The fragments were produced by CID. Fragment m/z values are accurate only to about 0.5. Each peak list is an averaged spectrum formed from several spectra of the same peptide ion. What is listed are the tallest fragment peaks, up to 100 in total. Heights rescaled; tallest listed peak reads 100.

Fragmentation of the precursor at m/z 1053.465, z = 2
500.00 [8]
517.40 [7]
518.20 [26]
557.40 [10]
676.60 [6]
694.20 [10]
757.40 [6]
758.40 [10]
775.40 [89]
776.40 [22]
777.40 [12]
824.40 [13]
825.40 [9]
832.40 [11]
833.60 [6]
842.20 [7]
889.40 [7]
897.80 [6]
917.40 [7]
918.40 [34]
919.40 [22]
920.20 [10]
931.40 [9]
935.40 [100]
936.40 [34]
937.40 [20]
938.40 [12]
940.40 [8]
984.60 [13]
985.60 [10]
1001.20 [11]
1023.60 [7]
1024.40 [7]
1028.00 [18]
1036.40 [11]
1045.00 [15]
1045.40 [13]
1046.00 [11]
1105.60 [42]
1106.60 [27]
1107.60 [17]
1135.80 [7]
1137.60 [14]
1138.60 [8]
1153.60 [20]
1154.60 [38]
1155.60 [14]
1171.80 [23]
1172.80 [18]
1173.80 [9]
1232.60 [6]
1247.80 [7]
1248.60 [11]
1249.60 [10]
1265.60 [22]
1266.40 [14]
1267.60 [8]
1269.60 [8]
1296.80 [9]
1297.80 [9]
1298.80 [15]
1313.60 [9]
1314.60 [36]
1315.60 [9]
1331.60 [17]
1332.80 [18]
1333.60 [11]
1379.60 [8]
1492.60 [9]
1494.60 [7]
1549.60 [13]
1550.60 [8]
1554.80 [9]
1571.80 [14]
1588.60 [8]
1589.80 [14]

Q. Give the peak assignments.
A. 518.20 (y4); 557.40 (b5); 757.40 (y6-H2O); 758.40 (y6-NH3); 775.40 (y6); 776.40 (y6 isotope); 824.40 (b8-NH3); 889.40 (y15 2+); 917.40 (y7-H2O); 918.40 (y7-NH3); 919.40 (y7-NH3 isotope); 935.40 (y7); 936.40 (y7 isotope); 984.60 (b9-NH3); 985.60 (b9-NH3 isotope); 1105.60 (y9); 1106.60 (y9 isotope); 1153.60 (b11-H2O); 1154.60 (b11-NH3); 1155.60 (b11-NH3 isotope); 1171.80 (b11); 1172.80 (b11 isotope); 1248.60 (y10-NH3); 1249.60 (y10-NH3 isotope); 1265.60 (y10); 1266.40 (y10 isotope); 1313.60 (b12-H2O); 1314.60 (b12-NH3); 1315.60 (b12-NH3 isotope); 1331.60 (b12); 1492.60 (y12); 1549.60 (y13); 1550.60 (y13 isotope); 1571.80 (b14-NH3); 1588.60 (b14)

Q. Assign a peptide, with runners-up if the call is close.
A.
1. NLTDLGNLC[+57.0215]GLC[+57.0215]PC[+57.0215]PC[+57.0215]NK (99%)

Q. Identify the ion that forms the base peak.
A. Ion: y7. m/z: 935.40. Corresponds to the last 7 residues (CPCPCNK), charge 1+.

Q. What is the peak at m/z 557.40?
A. m/z 557.40 is assigned as b5, that is, the first 5 residues (NLTDL), charge 1+.

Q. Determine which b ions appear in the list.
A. b5, b11, b12 and b14.

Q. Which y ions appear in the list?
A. y4, y6, y7, y9, y10, y12, y13 and y15.